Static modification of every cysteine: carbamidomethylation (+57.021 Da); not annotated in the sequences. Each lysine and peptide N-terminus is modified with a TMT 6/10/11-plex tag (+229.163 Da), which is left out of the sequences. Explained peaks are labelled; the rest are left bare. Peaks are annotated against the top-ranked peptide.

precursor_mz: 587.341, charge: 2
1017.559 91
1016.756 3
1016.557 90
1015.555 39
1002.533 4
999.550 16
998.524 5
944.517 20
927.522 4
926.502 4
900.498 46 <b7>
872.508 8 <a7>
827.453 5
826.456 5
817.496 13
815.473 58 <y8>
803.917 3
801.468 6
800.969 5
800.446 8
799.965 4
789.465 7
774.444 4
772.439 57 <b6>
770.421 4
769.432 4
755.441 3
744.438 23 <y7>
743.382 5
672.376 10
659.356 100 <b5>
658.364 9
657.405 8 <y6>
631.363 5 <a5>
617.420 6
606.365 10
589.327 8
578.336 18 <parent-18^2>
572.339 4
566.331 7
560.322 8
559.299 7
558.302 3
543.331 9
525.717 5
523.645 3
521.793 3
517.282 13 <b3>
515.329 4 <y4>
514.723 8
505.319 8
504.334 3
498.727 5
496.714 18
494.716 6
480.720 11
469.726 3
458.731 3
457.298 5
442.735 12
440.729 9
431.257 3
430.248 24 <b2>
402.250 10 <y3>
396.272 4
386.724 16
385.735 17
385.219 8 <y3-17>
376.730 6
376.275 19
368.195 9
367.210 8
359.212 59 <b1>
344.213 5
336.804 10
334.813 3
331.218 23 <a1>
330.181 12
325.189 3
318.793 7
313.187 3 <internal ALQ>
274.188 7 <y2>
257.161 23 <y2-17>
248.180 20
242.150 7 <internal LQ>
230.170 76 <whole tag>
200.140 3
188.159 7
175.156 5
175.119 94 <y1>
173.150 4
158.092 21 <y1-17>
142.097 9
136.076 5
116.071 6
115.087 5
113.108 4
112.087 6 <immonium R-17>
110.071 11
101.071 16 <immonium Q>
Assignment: EASAALQVR
P(correct): 99%
Not ruled out: none found
Mods: only the fixed ones; Molecular formula: C47[13C]4H89N14[15N]O16; Calculated monoisotopic mass: 1172.6716 Da; Matched intensity: 49%; Source protein: Caskin-1 (Caskin1, Q6P9K8); Protein positions: 279-287; Taxon: Mus musculus; Neutral mass: 1172.667 Da

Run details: Sample organism: Mus musculus. The study compares brain proteomes of wobbler mice, a model of amyotrophic lateral sclerosis (ALS), with wild-type littermates. Samples were TMT-labelled, pooled and fractionated at high pH; each run is one fraction of the pooled mixture. Brain proteins digested, TMT-labelled, pooled, high-pH reversed-phase fractionated; LC-MS/MS on Q Exactive. Sample details: material: brain; tmt mix: wobbler and wild type; fraction: 5. The peptides result from digestion with trypsin. The measurements were made on Q Exactive.